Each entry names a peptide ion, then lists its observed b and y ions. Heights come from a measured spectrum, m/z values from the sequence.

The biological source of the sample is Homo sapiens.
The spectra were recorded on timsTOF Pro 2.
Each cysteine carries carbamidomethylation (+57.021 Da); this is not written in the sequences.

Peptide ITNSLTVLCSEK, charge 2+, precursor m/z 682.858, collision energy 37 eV
215.139 262 b2
329.182 424 b3
363.187 326 y3
416.214 182 b4
523.218 299 y4
529.298 296 b5
630.346 168 b6
636.302 939 y5
729.414 145 b7
735.371 552 y6
836.418 999 y7
842.498 232 b8
949.502 699 y8
1036.534 333 y9
1150.577 357 y10
1251.625 232 y11

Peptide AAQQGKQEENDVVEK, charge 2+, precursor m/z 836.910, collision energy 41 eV
276.155 956 y2
375.224 250 y3
474.292 271 y4
584.315 803 b6
712.374 836 b7
841.416 543 b8
970.459 554 b9
1274.622 999 y11

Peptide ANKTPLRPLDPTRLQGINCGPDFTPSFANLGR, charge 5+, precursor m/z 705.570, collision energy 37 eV
391.238 702 b7^2
415.230 520 b4
431.233 472 y8^2
459.267 385 y4
530.305 459 y5
553.819 628 b10^2
677.373 466 y6
764.405 486 y7
861.458 412 y8
880.002 419 b16^2
936.544 331 b17^2
962.505 580 y9
993.566 331 b18^2
1102.092 702 b20^2
1106.632 459 b10
1109.574 250 y10
1150.618 358 b21^2
1208.132 999 b22^2

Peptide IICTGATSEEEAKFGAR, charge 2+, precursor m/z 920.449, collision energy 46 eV
387.206 765 b3
450.246 551 y4
545.275 486 b5
578.341 616 y5
616.312 765 b6
649.378 476 y6
778.421 999 y7
907.463 523 y8
1036.506 448 y9
1062.477 523 b10
1123.538 420 y10
1224.585 336 y11
1295.623 448 y12
1453.692 430 y14
1537.720 383 b14
1613.722 383 y15

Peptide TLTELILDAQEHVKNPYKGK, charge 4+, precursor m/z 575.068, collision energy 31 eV
316.187 142 b3
332.229 619 y3
445.229 306 b4
467.279 731 y8^2
495.293 209 y4
558.313 708 b5
592.345 999 y5
664.359 537 y11^2
699.878 805 y12^2
706.388 298 y6
757.392 500 y13^2
813.934 500 y14^2
834.483 589 y7
870.476 507 y15^2
927.018 552 y16^2
933.552 418 y8
991.539 790 y17^2
1199.653 164 y10

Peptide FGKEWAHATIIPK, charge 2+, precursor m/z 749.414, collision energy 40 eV
244.166 463 y2
333.192 470 b3
357.250 376 y3
462.235 999 b4
470.334 521 y4
571.381 434 y5
642.419 485 y6
648.314 500 b5
719.351 391 b6
779.477 449 y7
850.515 550 y8
856.410 536 b7
927.447 376 b8
1028.495 637 b9
1036.594 268 y9
1141.579 543 b10
1165.636 579 y10
1254.663 622 b11

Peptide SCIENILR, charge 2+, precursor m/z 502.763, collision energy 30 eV
248.070 368 b2
288.203 238 y2
361.154 280 b3
401.287 191 y3
515.330 445 y4
644.373 771 y5
717.324 163 b6
757.457 999 y6
917.487 124 y7

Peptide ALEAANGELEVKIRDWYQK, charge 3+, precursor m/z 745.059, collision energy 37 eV
314.171 313 b3
570.288 318 b6
613.325 403 b12^2
618.348 418 y9^2
624.314 129 y4
627.310 388 b7
739.412 437 y11^2
805.431 412 b15^2
832.444 999 y13^2
889.465 373 y14^2
895.442 293 y6
924.984 557 y15^2
960.502 358 y16^2
1008.526 144 y7
1025.024 442 y17^2
1081.566 234 y18^2
1136.621 224 y8
1477.816 268 y11

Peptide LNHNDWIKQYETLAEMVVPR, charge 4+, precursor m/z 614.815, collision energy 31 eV
272.172 503 y2
365.193 358 b3
371.240 220 y3
401.218 792 y7^2
470.309 462 y4
575.294 551 b9^2
601.349 999 y5
654.337 234 y11^2
656.825 682 b10^2
718.366 427 y12^2
721.347 517 b11^2
730.392 930 y6
771.870 572 b12^2
780.342 448 b6
801.429 489 y7
828.412 641 b13^2
893.426 586 b7
993.973 351 b16^2
1021.521 303 b8
1312.643 510 b10

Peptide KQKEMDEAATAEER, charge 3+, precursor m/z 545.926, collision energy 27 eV
304.162 756 y2
380.687 361 b6^2
433.204 104 y3
480.726 603 b8^2
504.241 569 y4
516.245 513 b9^2
566.769 680 b10^2
605.289 194 y5
645.339 354 b5
676.326 999 y6
690.309 853 y12^2
747.363 389 y7
754.338 763 y13^2
889.408 284 b7
960.445 62 b8
991.433 146 y9
1031.483 971 b9

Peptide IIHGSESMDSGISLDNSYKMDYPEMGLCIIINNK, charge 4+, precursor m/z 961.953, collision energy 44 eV
362.685 540 b7^2
375.199 180 y3
428.205 761 b8^2
488.283 819 y4
588.317 835 y10^2
601.367 565 y5
614.287 999 b12^2
637.330 590 b6
701.365 500 y12^2
714.451 385 y6
724.362 614 b7
782.897 606 y13^2
874.482 385 y7
953.928 344 b18^2
970.430 442 b9
987.566 74 y8
1017.975 303 b19^2
1044.587 491 y9
1083.496 647 b20^2
1114.483 254 b11
1141.009 205 b21^2
1175.628 246 y10
1222.541 549 b22^2
1227.567 418 b12
1266.103 631 y21^2
1309.619 483 y22^2
1314.599 450 b13
1401.109 696 b25^2
1401.723 180 y12
1429.620 508 b26^2
1486.161 524 b27^2